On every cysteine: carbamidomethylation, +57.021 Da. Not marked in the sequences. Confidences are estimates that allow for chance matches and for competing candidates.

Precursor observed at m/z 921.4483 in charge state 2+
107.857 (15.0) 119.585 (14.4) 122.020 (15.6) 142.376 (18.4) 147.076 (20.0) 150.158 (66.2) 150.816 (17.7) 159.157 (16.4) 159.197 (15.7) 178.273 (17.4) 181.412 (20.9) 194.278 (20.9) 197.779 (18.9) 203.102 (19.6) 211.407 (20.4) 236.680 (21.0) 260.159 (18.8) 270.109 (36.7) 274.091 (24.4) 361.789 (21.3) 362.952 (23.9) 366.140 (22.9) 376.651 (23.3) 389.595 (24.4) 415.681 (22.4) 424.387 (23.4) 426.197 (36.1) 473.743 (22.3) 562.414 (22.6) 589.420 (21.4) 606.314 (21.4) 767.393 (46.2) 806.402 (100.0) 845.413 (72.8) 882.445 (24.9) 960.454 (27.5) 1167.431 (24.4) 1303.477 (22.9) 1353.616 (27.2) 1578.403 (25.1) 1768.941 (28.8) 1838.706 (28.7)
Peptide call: TEPGDGVLLDPHSTYLQ
Confidence in the match: 0.90
Formula: C81H124N20O29
Share of listed intensity explained: 27%
Backbone bonds with an ion: 4 of 16
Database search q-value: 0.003
Source protein: Trans-golgi network protein 2 (TGOLN2, A0A3Q2KP35)
Species: Equus caballus
Order not shown by the fragments: T1-E2, P3-D10, P11-Y15
Peak assignments:
806.402 y15^2+
845.413 y7
270.109 int. PGD
426.197 int. PGDGV
147.076 y1
203.102 a2
260.159 y2

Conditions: The sample is from Equus caballus. Experimental condition: material: pregnant mare serum gonadotropin product; product: company C. The enzyme used for digestion was trypsin. These spectra were measured on Q Exactive.